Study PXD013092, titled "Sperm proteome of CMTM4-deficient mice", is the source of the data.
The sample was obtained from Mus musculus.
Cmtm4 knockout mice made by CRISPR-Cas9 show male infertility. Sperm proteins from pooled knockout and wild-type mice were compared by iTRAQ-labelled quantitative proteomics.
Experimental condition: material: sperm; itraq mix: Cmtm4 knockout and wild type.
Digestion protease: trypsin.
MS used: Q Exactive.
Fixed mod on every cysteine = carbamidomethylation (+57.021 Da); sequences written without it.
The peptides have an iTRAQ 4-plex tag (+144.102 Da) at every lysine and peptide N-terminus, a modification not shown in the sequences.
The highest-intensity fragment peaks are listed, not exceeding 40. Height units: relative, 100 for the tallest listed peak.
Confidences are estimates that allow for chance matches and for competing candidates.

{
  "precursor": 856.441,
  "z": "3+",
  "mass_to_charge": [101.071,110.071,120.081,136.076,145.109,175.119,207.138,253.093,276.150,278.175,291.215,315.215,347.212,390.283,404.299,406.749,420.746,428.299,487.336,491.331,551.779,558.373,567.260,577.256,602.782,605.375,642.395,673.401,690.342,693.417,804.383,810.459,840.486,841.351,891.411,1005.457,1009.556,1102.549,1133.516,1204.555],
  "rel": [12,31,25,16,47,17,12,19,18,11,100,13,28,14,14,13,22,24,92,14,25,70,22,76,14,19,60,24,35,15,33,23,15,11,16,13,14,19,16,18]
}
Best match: MWDLNSNQAIQIAQHDAPVK - 0.90
PTMs: only the fixed ones; Molecular formula: C107[13C]6H179N31[15N]2O33S; Theoretical neutral mass: 2566.3206 Da; Cleavages seen: 15 of 19; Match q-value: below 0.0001
Assignments: {"y1 +K": 291.215, "y2 +V": 390.283, "y3 +P": 487.336, "y4 +A": 558.373, "y5 +D": 673.401, "y6 +H": 810.459, "y8 +AQ": 1009.556, "b1 +M": 276.150, "b3 +WD": 577.256, "b4 +L": 690.342, "b5 +N": 804.383, "b6 +S": 891.411, "b7 +N": 1005.457, "b8 +Q": 1133.516, "b9 +A": 1204.555, "internal-HD": 253.093, "imm Q": 101.071, "imm H": 110.071, "tag ion": 145.109}